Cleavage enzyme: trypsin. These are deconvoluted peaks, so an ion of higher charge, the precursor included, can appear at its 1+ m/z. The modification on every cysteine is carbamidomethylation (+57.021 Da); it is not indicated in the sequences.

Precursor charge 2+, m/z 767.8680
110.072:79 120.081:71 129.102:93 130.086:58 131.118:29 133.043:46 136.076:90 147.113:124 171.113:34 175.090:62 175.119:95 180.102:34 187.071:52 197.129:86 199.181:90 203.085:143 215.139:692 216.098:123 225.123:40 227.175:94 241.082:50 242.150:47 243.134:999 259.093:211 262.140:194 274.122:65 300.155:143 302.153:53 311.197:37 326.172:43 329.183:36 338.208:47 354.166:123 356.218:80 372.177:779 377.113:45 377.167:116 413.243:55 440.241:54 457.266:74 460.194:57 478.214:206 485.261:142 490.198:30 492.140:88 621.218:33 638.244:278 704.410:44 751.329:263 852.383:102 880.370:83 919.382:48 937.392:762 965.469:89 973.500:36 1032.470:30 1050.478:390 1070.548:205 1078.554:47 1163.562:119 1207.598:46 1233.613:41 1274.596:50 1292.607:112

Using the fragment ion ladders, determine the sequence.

The precursor is at m/z 767.8680, its charge is 2+, and its neutral mass is 1533.721 Da.

In the y series, reading runs from the C-terminus and begins at water plus a proton (19.018):
y1 147.113: +128.095 = K
y2 262.140: +115.027 = D
y3 377.167: +115.027 = D
y4 478.214: +101.047 = T
y5 638.244: +160.030 = C(+57.02)
y6 751.329: +113.085 = L/I
y7 880.370: +129.041 = E
y8 937.392: +57.022 = G
y9 1050.478: +113.086 = L/I
y10 1163.562: +113.084 = L/I
y11 1292.607: +129.045 = E
Gap from the last y ion to MH+: 242.12 = tentatively E + L/I, or K + N, order unknown

Starting from a proton (1.007), the b series reads from the N-terminus:
b2 243.134: +242.127 = tentatively E + L/I, or K + N, order unknown
b3 372.177: +129.043 = E
b4 485.261: +113.084 = L/I

Combined: [gap 242.127]ELLGELCTDDK. These steps give only the mass of each gap. L stands for leucine or isoleucine, which have the same mass.

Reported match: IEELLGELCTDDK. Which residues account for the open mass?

242.127 Da is IE, whose residues add up to 242.127.
The whole peptide comes to 1533.723 Da, against 1533.721 measured.

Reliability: 99%
Peak assignments: 129.10 (y1-H2O), 130.09 (y1-NH3), 133.04 (Imm-C(cam)), 147.11 (y1), 171.11 (LG internal), 187.07 (GE internal), 199.18 (LL-CO internal), 215.14 (a2), 225.12 (b2-H2O), 227.18 (LL internal), 241.08 (EE-H2O internal), 243.13 (b2), 259.09 (EE internal), 262.14 (y2), 274.12 (LC internal), 300.16 (LGE internal), 338.21 (ELL-H2O internal), 354.17 (b3-H2O), 356.22 (ELL internal), 372.18 (b3), 377.11 (CTD internal), 377.17 (y3), 457.27 (a4), 460.19 (y8-H2O^2), 478.21 (y4), 485.26 (b4), 490.20 (LCTD internal), 492.14 (CTDD internal), 621.22 (y5-NH3), 638.24 (y5), 751.33 (y6), 880.37 (y7), 919.38 (y8-H2O), 937.39 (y8), 1032.47 (y9-H2O), 1050.48 (y9), 1163.56 (y10), 1274.60 (y11-H2O), 1292.61 (y11)